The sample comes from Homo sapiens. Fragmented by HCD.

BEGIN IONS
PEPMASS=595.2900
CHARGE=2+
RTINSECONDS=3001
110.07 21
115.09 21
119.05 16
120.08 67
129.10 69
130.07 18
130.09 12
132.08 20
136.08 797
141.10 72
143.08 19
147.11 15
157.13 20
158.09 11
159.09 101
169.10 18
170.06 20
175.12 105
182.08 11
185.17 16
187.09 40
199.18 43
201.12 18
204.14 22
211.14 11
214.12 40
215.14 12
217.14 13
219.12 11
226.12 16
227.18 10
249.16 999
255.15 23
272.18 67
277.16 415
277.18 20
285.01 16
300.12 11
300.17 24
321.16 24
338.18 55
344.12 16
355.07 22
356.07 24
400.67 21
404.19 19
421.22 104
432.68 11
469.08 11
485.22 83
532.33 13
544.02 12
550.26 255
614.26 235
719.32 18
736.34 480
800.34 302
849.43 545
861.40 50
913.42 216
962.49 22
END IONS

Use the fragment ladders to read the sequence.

The precursor has m/z 595.2900 and charge 2+, which gives a neutral mass of 1188.565 Da.

y ions read from the C-terminal end; the starting point is water plus a proton (19.018):
y1 175.12: +156.10 = R
y2 338.18: +163.06 = Y
y3 485.22: +147.04 = M(+15.99)
y4 614.26: +129.04 = E
y5 800.34: +186.08 = W
y6 913.42: +113.08 = L/I
Intact peptide (MH+) less the final y ion: 276.15 = a gap consistent with L/I + Y

That gives [276.15]LWEM(ox)YR; these steps do not settle the rest. I and L are not distinguished.

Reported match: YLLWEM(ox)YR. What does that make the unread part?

Gap 276.15 -> YL (276.147)
Total: 1188.564 Da calculated, 1188.565 Da from the precursor.

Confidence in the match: very high, 99%
Annotation: y1 (175.12), y2 (338.18), y3 (485.22), y4 (614.26), y5 (800.34), y5++ (400.67), y6 (913.42), b2 (277.16), y1-NH3 (158.09), y2-NH3 (321.16), y3-CH4SO (421.22), y4-CH4SO (550.26), y5-CH4SO (736.34), y6-CH4SO (849.43), a2 (249.16), LL-CO internal (199.18), LL internal (227.18), LW-CO internal (272.18), LW internal (300.17), immonium Y (136.08), immonium W (159.09)